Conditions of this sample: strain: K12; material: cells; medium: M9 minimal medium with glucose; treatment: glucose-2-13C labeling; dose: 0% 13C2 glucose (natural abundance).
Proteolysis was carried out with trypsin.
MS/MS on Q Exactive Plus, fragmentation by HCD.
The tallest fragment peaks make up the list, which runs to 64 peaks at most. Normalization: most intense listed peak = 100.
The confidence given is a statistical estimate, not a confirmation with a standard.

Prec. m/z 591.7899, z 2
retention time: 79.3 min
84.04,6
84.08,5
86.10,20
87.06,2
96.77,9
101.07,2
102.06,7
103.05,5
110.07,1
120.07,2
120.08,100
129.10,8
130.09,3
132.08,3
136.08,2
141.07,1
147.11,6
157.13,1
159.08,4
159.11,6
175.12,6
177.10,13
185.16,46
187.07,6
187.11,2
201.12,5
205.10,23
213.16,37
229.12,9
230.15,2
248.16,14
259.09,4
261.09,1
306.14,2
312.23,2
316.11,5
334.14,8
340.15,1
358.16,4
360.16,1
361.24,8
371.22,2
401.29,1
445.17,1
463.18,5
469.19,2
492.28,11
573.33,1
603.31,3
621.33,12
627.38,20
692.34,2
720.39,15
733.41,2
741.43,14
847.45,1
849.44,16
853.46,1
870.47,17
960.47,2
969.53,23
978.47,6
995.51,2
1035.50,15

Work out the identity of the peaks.
y1 +K 147.11, y2 +T 248.16, y3 +I 361.24, y4 +M 492.28, y5 +E 621.33, y6 +V 720.39, y7 +E 849.44, y8 +E 978.47, y9 +G 1035.50, b2 +FG 205.10, b3 +E 334.14, b4 +E 463.18, y1-H2O 129.10, y1-NH3 130.09, y2-H2O 230.15, y5-H2O 603.31, y8-H2O 960.47, b4-H2O 445.17, a2 177.10, a3 306.14, int. GE-CO 159.08, int. GE 187.07, int. EV-CO 201.12, int. EV 229.12, int. EE 259.09, int. EM 261.09, int. GEE 316.11, int. EEV-H2O 340.15, int. EEV 358.16, int. VEM 360.16, E-H2O immonium 84.04, K-NH3 immonium 84.08, L/I immonium 86.10, E immonium 102.06, F immonium 120.08

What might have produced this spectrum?
FGEEVEMITK
Estimated confidence: 99%

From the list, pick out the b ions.
b2, b3 and b4.

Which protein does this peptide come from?
Chorismate synthase (aroC, P63610, Escherichia coli), residues 308 to 317.